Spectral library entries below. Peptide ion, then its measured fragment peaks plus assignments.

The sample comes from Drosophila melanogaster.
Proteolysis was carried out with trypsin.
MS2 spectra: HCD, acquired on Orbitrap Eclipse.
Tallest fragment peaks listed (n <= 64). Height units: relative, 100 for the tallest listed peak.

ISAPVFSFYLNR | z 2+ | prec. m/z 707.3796
129.102, 36%
130.065, 6%
131.070, 5%
133.086, 10%
136.075, 24% immonium Y
141.102, 6% internal-AP-CO
143.118, 12%
147.112, 7%
159.091, 10%
169.097, 9% internal-AP
169.133, 49% internal-PV-CO
173.092, 7%
173.128, 7% a2
175.119, 15% y1
181.606, 9%
183.113, 38% b2-H2O
183.149, 8%
185.165, 20%
186.088, 6%
186.124, 8%
197.128, 35% internal-PV
201.123, 17% b2
211.144, 15%
213.159, 9%
226.118, 7%
228.134, 6% internal-LN
230.113, 7%
254.149, 18% b3-H2O
263.139, 7%
268.167, 8% internal-APV
286.140, 6%
289.161, 8% y2
309.156, 6%
310.158, 14%
310.212, 15%
315.165, 6%
327.201, 6%
344.195, 11% internal-PVF
355.199, 8% internal-SAPV
381.286, 6%
409.280, 9%
431.229, 6% internal-PVFS
522.363, 6%
565.309, 19% y4
571.803, 8% y9^2+
572.305, 12%
608.375, 6%
651.644, 6%
656.924, 6%
689.338, 7%
703.118, 6%
712.377, 17% y5
715.363, 6%
799.408, 55% y6
946.475, 100% y7
991.562, 6%
1015.632, 7%
1045.540, 28% y8
1142.597, 60% y9
1213.635, 18% y10
1236.549, 9%
1300.667, 16% y11
1359.840, 6%
1416.814, 6%
Confidence: secure

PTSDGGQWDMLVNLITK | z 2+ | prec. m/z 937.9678
159.091, 9% immonium W
171.113, 45% a2
181.097, 23% b2-H2O
187.144, 9% internal-IT-CO
199.107, 39% b2
200.139, 11% internal-NL-CO
214.118, 14% internal-VN
215.139, 10% internal-IT
228.134, 17% internal-NL
230.150, 17% y2-H2O
248.160, 100% y2
268.129, 33% b3-H2O
286.140, 9% b3
310.158, 10%
327.202, 19% internal-LVN
361.245, 45% y3
383.157, 9% b4-H2O
401.167, 55% b4
440.286, 11% internal-LVNL
445.167, 13%
474.327, 27% y4
532.235, 25%
538.211, 10%
571.336, 10%
588.371, 76% y5
594.752, 14%
625.255, 10% b7-H2O
643.267, 35% b7
644.280, 12%
686.353, 13%
687.438, 45% y6
718.386, 27%
757.849, 15%
800.522, 36% y7
801.348, 10% a8
829.345, 16% b8
881.447, 30%
927.357, 9%
928.963, 12% p-H2O^2+
929.460, 22% p-NH3^2+
931.561, 40% y8
944.372, 41% b9
980.515, 12%
1046.587, 65% y9
1057.403, 10% b10-H2O
1075.411, 43% b10
1127.584, 9%
1170.486, 10% b11-H2O
1171.483, 10% b11-H2O iso1
1188.495, 38% b11
1232.666, 88% y10
1287.580, 22%
1360.722, 13% y11
1384.583, 9% b13-NH3
1401.604, 21% b13
1417.748, 14% y12
1474.766, 35% y13
1494.792, 11%
1495.806, 17%
1514.691, 17% b14
1589.792, 17% y14
1590.795, 19% y14 iso1
1676.823, 33% y15
1777.873, 11% y16
Confidence: secure